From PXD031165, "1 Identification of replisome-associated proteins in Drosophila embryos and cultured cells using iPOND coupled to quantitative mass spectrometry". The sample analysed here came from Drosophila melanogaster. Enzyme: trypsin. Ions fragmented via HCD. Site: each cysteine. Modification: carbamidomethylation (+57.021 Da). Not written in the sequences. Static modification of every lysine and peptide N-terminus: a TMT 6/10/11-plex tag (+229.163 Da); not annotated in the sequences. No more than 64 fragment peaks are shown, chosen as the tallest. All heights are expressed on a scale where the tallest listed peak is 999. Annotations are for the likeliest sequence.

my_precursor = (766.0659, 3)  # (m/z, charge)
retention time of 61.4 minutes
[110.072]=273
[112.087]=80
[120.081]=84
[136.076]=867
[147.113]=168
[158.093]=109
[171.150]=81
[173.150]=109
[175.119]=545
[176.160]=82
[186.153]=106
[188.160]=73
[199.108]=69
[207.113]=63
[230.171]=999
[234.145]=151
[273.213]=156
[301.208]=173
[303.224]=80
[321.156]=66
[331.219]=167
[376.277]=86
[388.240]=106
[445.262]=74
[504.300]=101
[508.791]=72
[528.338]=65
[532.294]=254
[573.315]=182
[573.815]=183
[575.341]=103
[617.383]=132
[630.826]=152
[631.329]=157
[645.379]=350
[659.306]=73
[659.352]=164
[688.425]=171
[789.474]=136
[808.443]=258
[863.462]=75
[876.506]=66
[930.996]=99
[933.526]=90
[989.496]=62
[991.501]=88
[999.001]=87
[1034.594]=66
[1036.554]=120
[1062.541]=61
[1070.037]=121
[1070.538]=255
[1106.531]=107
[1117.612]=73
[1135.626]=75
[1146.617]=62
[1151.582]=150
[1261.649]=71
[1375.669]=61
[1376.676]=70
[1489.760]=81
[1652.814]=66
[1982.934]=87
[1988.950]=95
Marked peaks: 175.119: y1 | 508.791: y6++ | 573.315: y7++ | 630.826: y8++ | 1375.669: y9 | 301.208: b1 | 388.240: b2 | 445.262: b3 | 532.294: b4 | 645.379: b5 | 808.443: b6 | 1036.554: b8 | 1151.582: b9 | 158.093: y1-NH3 | 321.156: y2-NH3 | 989.496: y15-H2O++ | 273.213: a1 | 504.300: a4 | 617.383: a5 | 112.087: imm. R-NH3 | 136.076: imm. Y | 230.171: intact tag | 573.815: y7++ iso1 | 631.329: y8++ iso1 | 1376.676: y9 iso1
Suggested sequence: ASGSLYLDDEKSYAYR - confident, 99%
Calculated monoisotopic mass: 2295.1789 Da
Share of listed intensity explained: 58%
Bonds covered: 11 of 15
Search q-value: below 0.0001
Organism: Drosophila melanogaster
Observed mass: 2295.176 Da